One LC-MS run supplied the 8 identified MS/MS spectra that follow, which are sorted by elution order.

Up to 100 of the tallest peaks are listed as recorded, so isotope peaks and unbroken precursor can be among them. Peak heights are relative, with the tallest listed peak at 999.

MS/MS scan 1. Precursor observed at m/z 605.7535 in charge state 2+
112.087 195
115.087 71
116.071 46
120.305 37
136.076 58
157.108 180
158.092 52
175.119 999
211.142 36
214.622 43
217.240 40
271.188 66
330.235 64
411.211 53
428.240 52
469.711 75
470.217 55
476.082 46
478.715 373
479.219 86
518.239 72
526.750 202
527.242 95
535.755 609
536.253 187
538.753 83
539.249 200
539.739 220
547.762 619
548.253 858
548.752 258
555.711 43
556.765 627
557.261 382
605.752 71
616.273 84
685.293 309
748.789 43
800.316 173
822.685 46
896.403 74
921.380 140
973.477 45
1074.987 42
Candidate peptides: {"RRDS(+79.97)YYDR": 0.99}
Mods: phosphorylation on S4
Precursor mass error: -0.3 ppm
Explained intensity: 49%
Peaks accounted for: R-NH3 immonium = 112.087, Y immonium = 136.076, y1-H2O = 157.108, y1-NH3 = 158.092, y1 = 175.119, b3-NH3 = 411.211, b3 = 428.240, b7-H3PO4++ = 469.711, b7-H3PO4++ isotope = 470.217, y7-H3PO4++ = 478.715, y7-H3PO4++ isotope = 479.219, precursor-H3PO4++ = 556.765, precursor-H3PO4++ isotope = 557.261, precursor++ = 605.752, y4 = 616.273, y5-H3PO4 = 685.293, y6-H3PO4 = 800.316, b6 = 921.380

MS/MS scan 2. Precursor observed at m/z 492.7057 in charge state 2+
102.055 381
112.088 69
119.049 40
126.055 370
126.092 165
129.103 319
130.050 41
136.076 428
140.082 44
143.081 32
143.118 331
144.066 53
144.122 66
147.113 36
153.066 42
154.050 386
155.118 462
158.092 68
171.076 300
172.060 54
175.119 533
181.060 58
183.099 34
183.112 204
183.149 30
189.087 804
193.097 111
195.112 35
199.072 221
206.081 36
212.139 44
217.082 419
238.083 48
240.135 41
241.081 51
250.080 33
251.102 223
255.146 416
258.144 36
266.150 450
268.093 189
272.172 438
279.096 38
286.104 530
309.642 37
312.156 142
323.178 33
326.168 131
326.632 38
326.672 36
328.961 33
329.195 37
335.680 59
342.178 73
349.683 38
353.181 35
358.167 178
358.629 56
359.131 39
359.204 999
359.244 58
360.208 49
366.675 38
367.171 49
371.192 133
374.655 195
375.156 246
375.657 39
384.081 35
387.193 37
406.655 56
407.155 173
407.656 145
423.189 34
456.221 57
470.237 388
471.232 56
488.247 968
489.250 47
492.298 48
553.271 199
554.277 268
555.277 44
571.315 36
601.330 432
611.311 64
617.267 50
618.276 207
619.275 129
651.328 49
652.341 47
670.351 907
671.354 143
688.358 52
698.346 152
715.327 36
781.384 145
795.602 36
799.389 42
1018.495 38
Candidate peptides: {"SES(+79.97)LESPR": 0.98}
Mods: phosphorylation on S3
Precursor mass error: +0.8 ppm
Explained intensity: 48%
Peaks accounted for: E immonium = 102.055, R-NH3 immonium = 112.088, y1-NH3 = 158.092, y1 = 175.119, a2 = 189.087, b2-H2O = 199.072, b2 = 217.082, y2-NH3 = 255.146, y2 = 272.172, b3-H3PO4 = 286.104, y6-H3PO4++ = 335.680, y3-NH3 = 342.178, y3 = 359.204, y3 isotope = 360.208, b3 = 384.081, y4-H2O = 470.237, y4 = 488.247, y4 isotope = 489.250, y5 = 601.330, y6-H3PO4 = 670.351, y6-H3PO4 isotope = 671.354, y7-H3PO4 = 799.389

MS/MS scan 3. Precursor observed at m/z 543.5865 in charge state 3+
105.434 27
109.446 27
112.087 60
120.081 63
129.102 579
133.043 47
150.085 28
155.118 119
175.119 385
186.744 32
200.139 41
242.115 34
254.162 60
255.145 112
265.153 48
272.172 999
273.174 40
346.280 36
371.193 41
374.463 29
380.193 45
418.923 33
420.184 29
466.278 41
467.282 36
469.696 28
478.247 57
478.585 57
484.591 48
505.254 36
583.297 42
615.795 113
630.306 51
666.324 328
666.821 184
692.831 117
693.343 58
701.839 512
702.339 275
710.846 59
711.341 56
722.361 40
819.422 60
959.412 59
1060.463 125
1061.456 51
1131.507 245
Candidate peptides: {"KATSC(+57.02)FPRPMT(+79.97)PR": 0.95}
Mods: carbamidomethylation on C5 and phosphorylation on T11
Precursor mass error: +0.8 ppm
Explained intensity: 60%
Peaks accounted for: R-NH3 immonium = 112.087, F immonium = 120.081, C(cam) immonium = 133.043, y1 = 175.119, b2 = 200.139, y2-H2O = 254.162, y2-NH3 = 255.145, y2 = 272.172, y2 isotope = 273.174, b4-NH3 = 371.193, y5-H3PO4 = 583.297, y10-H3PO4++ = 615.795, b11-H3PO4++ = 630.306, y11-H3PO4++ = 666.324, y11-H3PO4++ isotope = 666.821, y12-H3PO4++ = 701.839, y12-H3PO4++ isotope = 702.339

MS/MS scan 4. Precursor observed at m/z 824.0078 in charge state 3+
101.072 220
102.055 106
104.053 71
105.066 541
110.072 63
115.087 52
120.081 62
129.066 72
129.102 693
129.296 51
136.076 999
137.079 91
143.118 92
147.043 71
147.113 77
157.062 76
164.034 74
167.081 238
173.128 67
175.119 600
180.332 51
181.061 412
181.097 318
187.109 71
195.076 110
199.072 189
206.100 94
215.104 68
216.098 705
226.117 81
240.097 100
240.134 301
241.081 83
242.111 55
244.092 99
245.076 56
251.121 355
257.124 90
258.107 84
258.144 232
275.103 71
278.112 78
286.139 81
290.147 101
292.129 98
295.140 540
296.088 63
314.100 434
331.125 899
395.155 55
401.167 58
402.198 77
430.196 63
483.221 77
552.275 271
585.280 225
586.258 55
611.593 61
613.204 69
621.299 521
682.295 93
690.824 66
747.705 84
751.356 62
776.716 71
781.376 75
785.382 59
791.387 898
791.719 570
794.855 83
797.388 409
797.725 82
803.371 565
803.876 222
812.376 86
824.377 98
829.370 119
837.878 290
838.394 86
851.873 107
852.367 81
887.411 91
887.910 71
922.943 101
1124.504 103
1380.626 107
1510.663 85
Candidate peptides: {"SQDVAVS(+79.97)PQQQQC(+57.02)SKS(+79.97)YVDR": 0.95, "SQDVAVS(+79.97)PQQQQC(+57.02)S(+79.97)KSYVDR": 0.05}
The fragments leave the site open.
Mods: phosphorylation on S7, carbamidomethylation on C13 and phosphorylation on S16
Precursor mass error: -0.7 ppm
Explained intensity: 39%
Peaks accounted for, taking the likeliest candidate: Q immonium = 101.072, Y immonium = 136.076, Y immonium isotope = 137.079, y1 = 175.119, b2-NH3 = 199.072, b2 = 216.098, int DVA = 286.139, y2 = 290.147, b3-NH3 = 314.100, b3 = 331.125, a4 = 402.198, b4 = 430.196, b5-H2O = 483.221, y4 = 552.275, y5-H3PO4 = 621.299, y11-H3PO4++ = 690.824, y13-H3PO4++ = 803.371, y13-H3PO4++ isotope = 803.876, y6-H2O = 829.370, y9-H3PO4 = 1124.504, y11-H3PO4 = 1380.626

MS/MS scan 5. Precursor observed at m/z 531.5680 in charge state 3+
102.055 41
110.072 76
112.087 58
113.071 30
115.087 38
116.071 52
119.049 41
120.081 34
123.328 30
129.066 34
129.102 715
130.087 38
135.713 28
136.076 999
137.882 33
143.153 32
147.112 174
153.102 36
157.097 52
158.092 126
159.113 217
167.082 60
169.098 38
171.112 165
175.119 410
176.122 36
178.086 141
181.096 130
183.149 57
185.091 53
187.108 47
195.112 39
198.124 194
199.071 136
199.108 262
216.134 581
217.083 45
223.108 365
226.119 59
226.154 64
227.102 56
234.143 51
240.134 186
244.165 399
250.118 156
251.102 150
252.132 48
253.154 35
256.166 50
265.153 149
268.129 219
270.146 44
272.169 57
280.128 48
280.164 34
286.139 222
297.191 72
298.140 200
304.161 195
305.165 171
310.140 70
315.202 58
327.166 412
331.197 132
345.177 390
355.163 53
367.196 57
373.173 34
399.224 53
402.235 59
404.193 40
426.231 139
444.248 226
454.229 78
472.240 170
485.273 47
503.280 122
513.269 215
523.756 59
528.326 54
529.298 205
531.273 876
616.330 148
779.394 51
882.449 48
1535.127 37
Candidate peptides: {"YSPTS(+79.97)PTYSPTSPK": 0.85, "YSPTSPT(+79.97)YSPTSPK": 0.10}
The fragments leave the site open.
Mods: phosphorylation on S5
Precursor mass error: +0.9 ppm
Explained intensity: 34%
Peaks accounted for, taking the likeliest candidate: y1-H2O = 129.102, y1-NH3 = 130.087, Y immonium = 136.076, y1 = 147.112, y3-H2O++ = 157.097, a2 = 223.108, y2-H2O = 226.154, y2 = 244.165, b2 = 251.102, y5++ = 265.153, int SPT-H2O = 268.129, int SPT = 286.139, y3 = 331.197, int SPTS = 373.173, y10-H3PO4++ = 523.756, y5 = 529.298, y6 = 616.330, y7 = 779.394

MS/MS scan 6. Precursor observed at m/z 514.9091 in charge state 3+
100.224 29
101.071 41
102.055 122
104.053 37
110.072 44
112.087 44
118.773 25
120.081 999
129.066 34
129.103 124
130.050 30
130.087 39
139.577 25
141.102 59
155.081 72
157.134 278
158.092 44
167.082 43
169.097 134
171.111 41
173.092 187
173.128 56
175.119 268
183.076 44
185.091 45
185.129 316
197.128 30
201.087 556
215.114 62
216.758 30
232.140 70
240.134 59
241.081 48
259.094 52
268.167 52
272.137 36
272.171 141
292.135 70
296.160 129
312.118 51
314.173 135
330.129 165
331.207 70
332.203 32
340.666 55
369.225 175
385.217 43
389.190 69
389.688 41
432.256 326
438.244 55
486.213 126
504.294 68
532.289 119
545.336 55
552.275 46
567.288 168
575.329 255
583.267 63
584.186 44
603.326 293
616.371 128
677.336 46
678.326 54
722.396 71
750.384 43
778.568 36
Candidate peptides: {"RDLFAFQES(+79.97)PPR": 0.99}
Mods: phosphorylation on S9
Precursor mass error: +1.7 ppm
Explained intensity: 41%
Peaks accounted for: Q immonium = 101.071, E immonium = 102.055, R-NH3 immonium = 112.087, F immonium = 120.081, y1-NH3 = 158.092, y1 = 175.119, b2 = 272.137, y2 = 272.171, y3 = 369.225, b3 = 385.217, y4-H3PO4 = 438.244, a4 = 504.294, b4 = 532.289, y5-H3PO4 = 567.288, a5 = 575.329, b5 = 603.326, a6 = 722.396, b6 = 750.384

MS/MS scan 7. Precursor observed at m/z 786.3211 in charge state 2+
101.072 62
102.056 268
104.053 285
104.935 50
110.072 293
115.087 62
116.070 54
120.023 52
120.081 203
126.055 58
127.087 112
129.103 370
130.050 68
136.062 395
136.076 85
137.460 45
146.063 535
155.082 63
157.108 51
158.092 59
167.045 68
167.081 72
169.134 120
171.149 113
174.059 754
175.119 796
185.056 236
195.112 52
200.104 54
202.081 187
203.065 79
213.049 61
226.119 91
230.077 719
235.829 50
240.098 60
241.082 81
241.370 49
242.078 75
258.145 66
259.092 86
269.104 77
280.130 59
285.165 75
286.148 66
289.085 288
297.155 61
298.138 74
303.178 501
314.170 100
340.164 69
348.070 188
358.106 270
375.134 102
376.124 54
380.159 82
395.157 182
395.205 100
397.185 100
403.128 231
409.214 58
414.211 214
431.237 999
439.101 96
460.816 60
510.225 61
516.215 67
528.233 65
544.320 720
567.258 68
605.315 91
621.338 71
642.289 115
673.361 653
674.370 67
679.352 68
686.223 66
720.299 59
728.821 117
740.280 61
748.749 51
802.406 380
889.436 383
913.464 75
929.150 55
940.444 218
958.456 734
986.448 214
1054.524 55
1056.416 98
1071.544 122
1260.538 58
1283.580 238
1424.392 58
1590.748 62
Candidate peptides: {"(+42.01)-MDNLS(+79.97)SEEIQQR": 0.95}
Mods: acetylation on the N-terminus and phosphorylation on S5
Precursor mass error: -3.7 ppm
Explained intensity: 59%
Peaks accounted for: Q immonium = 101.072, E immonium = 102.056, M immonium = 104.053, a1 = 146.063, y1-H2O = 157.108, y1-NH3 = 158.092, b1 = 174.059, y1 = 175.119, int DN-CO = 202.081, int DN = 230.077, int EE-H2O = 241.082, int EE = 259.092, y2-H2O = 285.165, y2-NH3 = 286.148, b2 = 289.085, y2 = 303.178, a3 = 375.134, b3 = 403.128, y3-NH3 = 414.211, y3 = 431.237, b4 = 516.215, y4 = 544.320, y10++ = 642.289, y5 = 673.361, y6 = 802.406, y7 = 889.436, y8-H3PO4 = 958.456, y9-H3PO4 = 1071.544

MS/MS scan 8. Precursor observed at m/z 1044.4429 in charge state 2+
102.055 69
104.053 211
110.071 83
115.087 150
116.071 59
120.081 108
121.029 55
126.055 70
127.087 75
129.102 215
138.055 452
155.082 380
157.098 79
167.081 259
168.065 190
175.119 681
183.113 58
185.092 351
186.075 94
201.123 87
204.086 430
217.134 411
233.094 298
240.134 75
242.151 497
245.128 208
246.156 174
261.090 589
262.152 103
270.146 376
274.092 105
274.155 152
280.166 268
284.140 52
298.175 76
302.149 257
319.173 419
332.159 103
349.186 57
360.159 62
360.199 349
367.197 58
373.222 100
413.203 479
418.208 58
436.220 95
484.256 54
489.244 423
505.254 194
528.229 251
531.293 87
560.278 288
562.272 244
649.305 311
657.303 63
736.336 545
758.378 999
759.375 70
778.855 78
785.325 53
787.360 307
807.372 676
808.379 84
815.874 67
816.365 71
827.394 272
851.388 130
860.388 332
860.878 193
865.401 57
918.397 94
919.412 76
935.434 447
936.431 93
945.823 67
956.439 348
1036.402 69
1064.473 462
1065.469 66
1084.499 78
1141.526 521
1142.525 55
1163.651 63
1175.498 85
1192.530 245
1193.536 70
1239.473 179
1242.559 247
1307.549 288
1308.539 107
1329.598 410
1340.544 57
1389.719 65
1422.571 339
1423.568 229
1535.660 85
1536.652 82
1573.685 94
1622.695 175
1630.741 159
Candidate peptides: {"MEVGPFSTGQES(+79.97)PTAENAR": 0.99}
Mods: phosphorylation on S12
Precursor mass error: +2.2 ppm
Explained intensity: 35%
Peaks accounted for: E immonium = 102.055, M immonium = 104.053, F immonium = 120.081, y1 = 175.119, a2 = 233.094, y2 = 246.156, b2 = 261.090, int PTA = 270.146, int GPF = 302.149, int PFS = 332.159, b3 = 360.159, y3 = 360.199, y4 = 489.244, y5 = 560.278, y7 = 758.378, y7 isotope = 759.375, y15-H3PO4++ = 787.360, y16-H3PO4++ = 815.874, y8-H3PO4 = 827.394, y9-H3PO4 = 956.439, y9-H2O = 1036.402, y10-H3PO4 = 1084.499, y11-H3PO4 = 1141.526, y11-H3PO4 isotope = 1142.525, y12-H3PO4 = 1242.559, y12 = 1340.544, y16-H3PO4 = 1630.741

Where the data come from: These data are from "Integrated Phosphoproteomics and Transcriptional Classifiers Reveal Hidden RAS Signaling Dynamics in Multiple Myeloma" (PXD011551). Species of origin: Homo sapiens. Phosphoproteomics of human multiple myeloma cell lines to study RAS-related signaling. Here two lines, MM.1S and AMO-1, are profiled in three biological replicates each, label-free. Experimental condition: health: multiple myeloma; strain: MM.1S; extract: phosphopeptide enrichment (Fe3+-IMAC). Proteolysis was carried out with trypsin. The mass spectrometer used was Q Exactive Plus, with HCD as the fragmentation method.